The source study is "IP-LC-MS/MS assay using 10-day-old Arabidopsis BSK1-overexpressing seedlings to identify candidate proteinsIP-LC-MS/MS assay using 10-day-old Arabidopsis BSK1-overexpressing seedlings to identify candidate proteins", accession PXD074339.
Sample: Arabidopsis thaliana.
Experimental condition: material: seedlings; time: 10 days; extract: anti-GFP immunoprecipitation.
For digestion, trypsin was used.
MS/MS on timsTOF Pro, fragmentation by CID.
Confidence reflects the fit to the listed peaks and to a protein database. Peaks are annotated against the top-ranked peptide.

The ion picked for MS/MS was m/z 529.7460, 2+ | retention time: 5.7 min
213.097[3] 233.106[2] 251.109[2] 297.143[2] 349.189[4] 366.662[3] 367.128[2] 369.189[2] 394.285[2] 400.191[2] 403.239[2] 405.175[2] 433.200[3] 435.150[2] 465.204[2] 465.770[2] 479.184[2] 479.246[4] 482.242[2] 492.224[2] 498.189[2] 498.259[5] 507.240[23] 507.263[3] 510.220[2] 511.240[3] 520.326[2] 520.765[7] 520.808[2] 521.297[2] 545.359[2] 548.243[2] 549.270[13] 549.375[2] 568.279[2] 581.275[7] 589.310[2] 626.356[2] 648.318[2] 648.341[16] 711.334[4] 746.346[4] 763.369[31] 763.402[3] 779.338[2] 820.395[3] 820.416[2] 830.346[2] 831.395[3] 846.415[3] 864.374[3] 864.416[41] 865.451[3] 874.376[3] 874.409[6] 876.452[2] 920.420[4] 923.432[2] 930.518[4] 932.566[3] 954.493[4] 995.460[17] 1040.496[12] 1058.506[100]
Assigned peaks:
349.189 y3
549.270 y5
648.341 y6
763.369 y7
864.416 y8
581.275 b5
746.346 y7-NH3
846.415 y8-H2O
492.224 b4-H2O
779.338 b7-H2O
1058.506 precursor
Top hit: H[Carbamidomethyl]TDVAESSR, uncertain; [Carbamidomethyl]-HTDVAESSR, uncertain
Neutral mass: 1057.477 Da